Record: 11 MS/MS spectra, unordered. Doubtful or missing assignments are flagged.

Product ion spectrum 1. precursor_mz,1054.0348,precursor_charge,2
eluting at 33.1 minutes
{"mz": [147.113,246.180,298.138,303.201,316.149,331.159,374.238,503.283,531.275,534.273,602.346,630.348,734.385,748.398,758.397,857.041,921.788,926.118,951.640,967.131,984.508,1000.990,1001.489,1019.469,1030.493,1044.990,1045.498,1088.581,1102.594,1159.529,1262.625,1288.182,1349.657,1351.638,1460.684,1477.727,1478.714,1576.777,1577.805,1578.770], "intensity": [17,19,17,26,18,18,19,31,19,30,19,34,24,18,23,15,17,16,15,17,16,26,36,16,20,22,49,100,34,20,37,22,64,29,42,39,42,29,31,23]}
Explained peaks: y1 +K (147.113), y2 +V (246.180), y3 +G (303.201), y4 +A (374.238), y5 +C[Carbamidomethyl] (534.273), y7 +SL (734.385), y11 (1088.581), y12 +C[Propionamide] (1262.625), y13 +S (1349.657), y14 +Q (1477.727), y15 +V (1576.777), b3 +SKD (331.159), b5 +SL (531.275), b6 +V (630.348), b7 +Q (758.397), b9 +SC[Propionamide] (1019.469), b14 (1460.684), b9-H2O (1001.489), a5 (503.283), a6 (602.346), p-NH3^2 (1045.498), int. DSL-H2O (298.138), int. DSL (316.149)
Top candidate: SKDSLVQSC[Propionamide]PGSLSLC[Carbamidomethyl]AGVK
Certainty: 90%
Modifications: propionamide on C9 and carbamidomethylation on C16
Monoisotopic mass: 2106.0449 Da
Intensity explained: 65%
Backbone bonds with an ion: 13 of 19
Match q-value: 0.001
Precursor neutral mass: 2106.055 Da

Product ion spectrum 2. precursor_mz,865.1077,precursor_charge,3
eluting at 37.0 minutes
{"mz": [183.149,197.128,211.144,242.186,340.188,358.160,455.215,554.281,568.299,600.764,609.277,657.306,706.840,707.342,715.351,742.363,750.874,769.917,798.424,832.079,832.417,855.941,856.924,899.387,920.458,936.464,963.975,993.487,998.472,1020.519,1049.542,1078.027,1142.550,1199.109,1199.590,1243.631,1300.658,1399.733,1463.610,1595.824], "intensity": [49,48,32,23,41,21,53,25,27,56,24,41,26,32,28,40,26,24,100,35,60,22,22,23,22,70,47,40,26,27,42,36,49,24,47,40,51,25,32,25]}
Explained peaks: y9 (936.464), y10 +L (1049.542), y11 +H[Carbamidomethyl] (1243.631), y12 +G (1300.658), y13 +V (1399.733), y15 +PV (1595.824), y15^2 (798.424), y16^2 +D (855.941), y17^2 +E (920.458), y18^2 +S (963.975), y19^2 +L (1020.519), y20^2 +D (1078.027), y21^2 +E (1142.550), y22^2 +L (1199.109), y23^3 +P (832.079), b2 +VP (197.128), b5 +LED (554.281), b9 (998.472), b19-H2O^2 (993.487), int. PL-CO (183.149), int. PL (211.144), int. PLE (340.188), int. LED (358.160), int. PLED (455.215), int. PLEDL (568.299), y23^3 iso1 (832.417)
Top candidate: VPLEDLSEDPVVGH[Carbamidomethyl]LGTSTEEGKK
Certainty: 45%
Runners-up: VPLEDLSEDPVVGHLGTSTEEGK[Carbamidomethyl]K [15%]; VPLEDLSEDPVVGHLGTSTEE[Carbamidomethyl]GKK [5%]; VPLEDLSEDPVVGHLGTSTE[Carbamidomethyl]EGKK [5%]
Precursor neutral mass: 2592.301 Da

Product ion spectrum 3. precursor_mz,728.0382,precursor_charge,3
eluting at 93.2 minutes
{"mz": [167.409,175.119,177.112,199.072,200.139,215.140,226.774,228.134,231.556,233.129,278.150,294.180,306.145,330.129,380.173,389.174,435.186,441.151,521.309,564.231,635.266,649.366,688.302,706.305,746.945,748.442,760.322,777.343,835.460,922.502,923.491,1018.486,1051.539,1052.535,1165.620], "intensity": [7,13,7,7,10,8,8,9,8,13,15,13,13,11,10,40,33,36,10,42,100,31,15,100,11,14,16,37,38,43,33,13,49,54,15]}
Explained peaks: y2 +FK (294.180), y4 +NL (521.309), y5 +Q (649.366), y6 +V (748.442), y7 +S (835.460), y8 +S (922.502), y9 +E (1051.539), b2 +[Carbamidomethyl]-TF (306.145), b3 +E (435.186), b4 +E (564.231), b5 +A (635.266), b6 +A (706.305), b7 +A (777.343), b9 +QL (1018.486), b6-H2O (688.302), a2 (278.150), int. VQ-CO (200.139), int. VQ (228.134), int. EEA (330.129), y9 iso1 (1052.535)
Top candidate: [Carbamidomethyl]-TFEEAAAQLLESSVQNLFK
Certainty: 75%
Precursor neutral mass: 2181.093 Da

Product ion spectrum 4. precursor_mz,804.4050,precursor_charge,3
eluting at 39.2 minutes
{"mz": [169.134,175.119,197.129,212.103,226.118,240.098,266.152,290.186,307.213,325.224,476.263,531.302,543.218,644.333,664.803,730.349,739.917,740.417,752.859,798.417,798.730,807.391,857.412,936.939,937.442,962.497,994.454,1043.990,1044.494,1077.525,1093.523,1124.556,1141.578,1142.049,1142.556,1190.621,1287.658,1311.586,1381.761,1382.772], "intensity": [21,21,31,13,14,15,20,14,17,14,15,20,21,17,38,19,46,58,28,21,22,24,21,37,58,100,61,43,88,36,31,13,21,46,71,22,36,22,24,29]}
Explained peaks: y1 +R (175.119), y4 +AER (531.302), y4^2 (266.152), y10^2 (664.803), y13^2 +VSV (807.391), y15^2 +C[Carbamidomethyl]V (936.939), y16^2 +D (994.454), y17^2 +V (1043.990), y18^2 +V (1093.523), y19^2 +P (1142.049), b3 +KPV (325.224), b7 (798.417), y6-NH3 (730.349), y10-NH3 (1311.586), b3-H2O (307.213), p-NH3^3 (798.730), y15^2 iso1 (937.442), y17^2 iso1 (1044.494), y19^2 iso1 (1142.556)
Top candidate: KPVVDC[Carbamidomethyl]VVSVPC[Propionamide]FYTDAERR
Certainty: 35%
Precursor neutral mass: 2410.193 Da

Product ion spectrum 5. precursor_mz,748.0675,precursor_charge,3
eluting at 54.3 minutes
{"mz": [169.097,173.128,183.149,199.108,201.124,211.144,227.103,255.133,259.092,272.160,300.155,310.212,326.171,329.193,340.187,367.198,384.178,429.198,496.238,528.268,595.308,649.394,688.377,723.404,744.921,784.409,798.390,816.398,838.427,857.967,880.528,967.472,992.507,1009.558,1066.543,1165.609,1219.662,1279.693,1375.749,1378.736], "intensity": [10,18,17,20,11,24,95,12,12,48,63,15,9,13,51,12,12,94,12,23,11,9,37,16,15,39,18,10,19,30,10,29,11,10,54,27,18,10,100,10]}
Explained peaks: y3 +GYK (367.198), y4 +E (496.238), y5 +V (595.308), y6 +K (723.404), y7 +D (838.427), y8 +E (967.472), y9 +V (1066.543), y10 +V (1165.609), y12 +PL (1375.749), y12^2 (688.377), y13^2 +L (744.921), y15^2 +PE (857.967), b2 +[Carbamidomethyl]-IE (300.155), b3 +E (429.198), b4 +V (528.268), a2 (272.160), int. LP-CO (183.149), int. PE-CO (199.108), int. LP (211.144), int. PE (227.103), int. EE (259.092), int. PLV (310.212), int. EVP (326.171), int. PEL (340.187), int. PELPLV (649.394)
Top candidate: [Carbamidomethyl]-IEEVPELPLVVEDKVEGYK
Certainty: 65%
Runners-up: IE[Carbamidomethyl]EVPELPLVVEDKVEGYK [10%]
Precursor neutral mass: 2241.181 Da

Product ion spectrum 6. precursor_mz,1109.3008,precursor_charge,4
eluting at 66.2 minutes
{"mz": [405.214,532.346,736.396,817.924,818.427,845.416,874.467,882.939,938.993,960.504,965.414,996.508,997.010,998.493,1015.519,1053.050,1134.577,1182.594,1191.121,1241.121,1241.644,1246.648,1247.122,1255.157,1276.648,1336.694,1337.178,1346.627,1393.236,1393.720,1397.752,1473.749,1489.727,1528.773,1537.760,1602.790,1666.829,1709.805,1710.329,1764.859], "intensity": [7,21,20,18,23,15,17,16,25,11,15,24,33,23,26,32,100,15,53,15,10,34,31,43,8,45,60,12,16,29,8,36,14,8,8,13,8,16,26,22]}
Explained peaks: y4 (532.346), y8 (960.504), y13^2 (736.396), y14^2 +Y (817.924), y15^2 +L (874.467), y16^2 +E (938.993), y17^2 +D (996.508), y18^2 +I (1053.050), y19^2 +Y (1134.577), y20^2 +I (1191.121), y21^2 +Q (1255.157), y22^2 +Y (1336.694), y23^2 +L (1393.236), y28^2 (1709.805), b8 (845.416), b10 +GI (1015.519), y12-NH3 (1397.752), y20-NH3^2 (1182.594), y21-NH3^2 (1246.648), y25-NH3^2 (1528.773), b10-NH3 (998.493), int. LYQ (405.214), y14^2 iso1 (818.427), y17^2 iso1 (997.010)
Top candidate: GLVQNDFAGISEEQC[Carbamidomethyl]LYQIYIDELYGGLQRPSEDEKKK selected as M+1
Certainty: 75%
Runners-up: GLVQNDFAGISEEQ[Deamidated]C[Carbamidomethyl]LYQIYIDELYGGLQRPSEDEKKK [5%]; GLVQNDFAGISEEQC[Carbamidomethyl]LYQ[Deamidated]IYIDELYGGLQRPSEDEKKK [5%]
Precursor neutral mass: 4433.174 Da (M+1 peak)

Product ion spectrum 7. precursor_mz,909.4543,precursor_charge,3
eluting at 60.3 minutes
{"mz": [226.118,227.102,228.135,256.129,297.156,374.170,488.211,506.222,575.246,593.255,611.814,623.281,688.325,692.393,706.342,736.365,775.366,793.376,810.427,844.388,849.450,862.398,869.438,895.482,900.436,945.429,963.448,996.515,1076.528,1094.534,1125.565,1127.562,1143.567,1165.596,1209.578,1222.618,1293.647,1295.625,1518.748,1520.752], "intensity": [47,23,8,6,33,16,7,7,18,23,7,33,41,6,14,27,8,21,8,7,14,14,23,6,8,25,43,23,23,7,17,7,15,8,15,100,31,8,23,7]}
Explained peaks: y6 (623.281), y7 +L (736.365), y8 +I (849.450), y9 +F (996.515), y10 +E (1125.565), y11 +P (1222.618), y11^2 (611.814), y12 +A (1293.647), y14 +PQ (1518.748), b2 +[Carbamidomethyl]-TP (256.129), b4 +SY (506.222), b5 +S (593.255), b6 +I (706.342), b7 +S (793.376), b10 +STL (1094.534), b4-H2O (488.211), b5-H2O (575.246), b6-H2O (688.325), b7-H2O (775.366), b8-H2O (862.398), b9-H2O (963.448), b10-H2O (1076.528), a2 (228.135), int. PQ (226.118), int. PE (227.102), int. PQA (297.156), int. PEF (374.170)
Top candidate: [Carbamidomethyl]-TPSYSISSTLNPQAPEFILGC[Carbamidomethyl]TASK
Certainty: 70%
Precursor neutral mass: 2725.341 Da

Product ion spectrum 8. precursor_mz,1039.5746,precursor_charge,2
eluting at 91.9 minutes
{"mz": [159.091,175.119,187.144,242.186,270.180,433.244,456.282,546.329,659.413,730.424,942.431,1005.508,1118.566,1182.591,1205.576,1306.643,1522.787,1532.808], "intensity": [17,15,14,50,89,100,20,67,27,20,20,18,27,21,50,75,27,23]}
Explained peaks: y1 +R (175.119), y6 (730.424), y9 +IC[Carbamidomethyl]D (1118.566), y11 +TS (1306.643), y13 +LL (1532.808), b2 +[Carbamidomethyl]-VL (270.180), b3 +Y (433.244), b4 +L (546.329), b5 +L (659.413), a2 (242.186)
Top candidate: [Carbamidomethyl]-VLYLLLTSIC[Carbamidomethyl]DNSQLLR
Certainty: 70%
Precursor neutral mass: 2077.135 Da

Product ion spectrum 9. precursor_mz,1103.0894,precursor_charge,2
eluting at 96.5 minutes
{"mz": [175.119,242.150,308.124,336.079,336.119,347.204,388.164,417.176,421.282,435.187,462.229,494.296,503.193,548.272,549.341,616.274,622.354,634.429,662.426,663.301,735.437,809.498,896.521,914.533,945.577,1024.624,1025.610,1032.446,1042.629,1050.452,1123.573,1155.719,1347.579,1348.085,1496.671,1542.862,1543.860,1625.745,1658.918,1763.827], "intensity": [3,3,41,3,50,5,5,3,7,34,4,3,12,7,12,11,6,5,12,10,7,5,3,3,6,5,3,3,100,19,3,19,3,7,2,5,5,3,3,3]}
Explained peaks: y4 (494.296), y5 +Q (622.354), y6 +L (735.437), y8 +PL (945.577), y9 +P (1042.629), y10 +L (1155.719), y13 +C[Carbamidomethyl]NI (1542.862), b2 +[Carbamidomethyl]-DY (336.119), b3 +V (435.187), b4 +L (548.272), b5 +D (663.301), b8 +C[Carbamidomethyl]NI (1050.452), y9-H2O (1024.624), y9-NH3 (1025.610), b3-H2O (417.176), b8-H2O (1032.446), a2 (308.124), int. LQ (242.150), int. C[Carbamidomethyl]NI (388.164), int. ILPP (421.282), int. LDC[Carbamidomethyl]N (503.193), int. PPLLQ (549.341), int. PPLLQL (662.426), y13 iso1 (1543.860)
Top candidate: [Carbamidomethyl]-DYVLDC[Carbamidomethyl]NILPPLLQLFSK
Certainty: 65%
Runners-up: D[Carbamidomethyl]YVLDC[Carbamidomethyl]NILPPLLQLFSK [10%]
Precursor neutral mass: 2204.164 Da

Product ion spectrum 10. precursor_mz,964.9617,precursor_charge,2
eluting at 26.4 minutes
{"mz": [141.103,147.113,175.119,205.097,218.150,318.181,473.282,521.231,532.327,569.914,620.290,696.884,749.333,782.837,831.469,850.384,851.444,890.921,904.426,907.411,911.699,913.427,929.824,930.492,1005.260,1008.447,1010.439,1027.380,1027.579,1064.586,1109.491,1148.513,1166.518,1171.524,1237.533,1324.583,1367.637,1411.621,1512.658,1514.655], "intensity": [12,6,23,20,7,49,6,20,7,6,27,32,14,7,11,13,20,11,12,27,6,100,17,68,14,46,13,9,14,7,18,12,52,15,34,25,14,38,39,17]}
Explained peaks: y1 +K (147.113), y2 +A (218.150), y5 +D[Carbamidomethyl]TE (620.290), y6 +E (749.333), y7 +T (850.384), y9 +GT (1008.447), y10 +T (1109.491), y11 +G (1166.518), y13 +SA (1324.583), y14 +S (1411.621), y15 +T (1512.658), b2 +FG (205.097), b3 +I (318.181), y11-H2O (1148.513)
Top candidate: FGIVTSSAGTGTTED[Carbamidomethyl]TEAK
Certainty: 40%
Runners-up: FGIVTSSAGTGTTEDTE[Carbamidomethyl]AK [35%]
Precursor neutral mass: 1927.909 Da

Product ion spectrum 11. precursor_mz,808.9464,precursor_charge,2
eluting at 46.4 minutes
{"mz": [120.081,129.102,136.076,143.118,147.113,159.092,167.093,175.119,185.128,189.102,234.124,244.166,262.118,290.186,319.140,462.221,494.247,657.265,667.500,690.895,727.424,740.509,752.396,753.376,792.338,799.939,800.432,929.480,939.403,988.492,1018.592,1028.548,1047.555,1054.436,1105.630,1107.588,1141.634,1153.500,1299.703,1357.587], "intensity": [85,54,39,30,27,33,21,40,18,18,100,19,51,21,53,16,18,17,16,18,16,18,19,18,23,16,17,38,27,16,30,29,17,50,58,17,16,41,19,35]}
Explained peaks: y1 +R (175.119), y10 (1018.592), y11 +S (1105.630), y12 +H[Carbamidomethyl] (1299.703), y14^2 +FG (752.396), b4-H2O (494.247), a3 (290.186), p-H2O^2 (799.939), p-NH3^2 (800.432), Imm-F (120.081)
Top candidate: LFGH[Carbamidomethyl]SSTSALSAILR
Certainty: 35%
Precursor neutral mass: 1615.878 Da

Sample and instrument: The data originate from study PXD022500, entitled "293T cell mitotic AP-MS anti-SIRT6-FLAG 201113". The sample under study is from Homo sapiens. The study asks how SIRT6 and the anaphase-promoting complex (APC/C) regulate each other during mitosis. HEK293T cells stably expressing FLAG-tagged SIRT6 or an empty vector were arrested in mitosis with paclitaxel, and anti-FLAG immunoprecipitates were analysed by affinity purification mass spectrometry to find SIRT6 interaction partners. Recorded for this sample: strain: HEK293T; material: cells; treatment: paclitaxel (mitotic arrest); time: mitosis; medium: DMEM with 10% fetal bovine serum; extract: anti-FLAG immunoprecipitation, in-gel digest. Digested with trypsin. Run on Q Exactive HF, fragmented with HCD.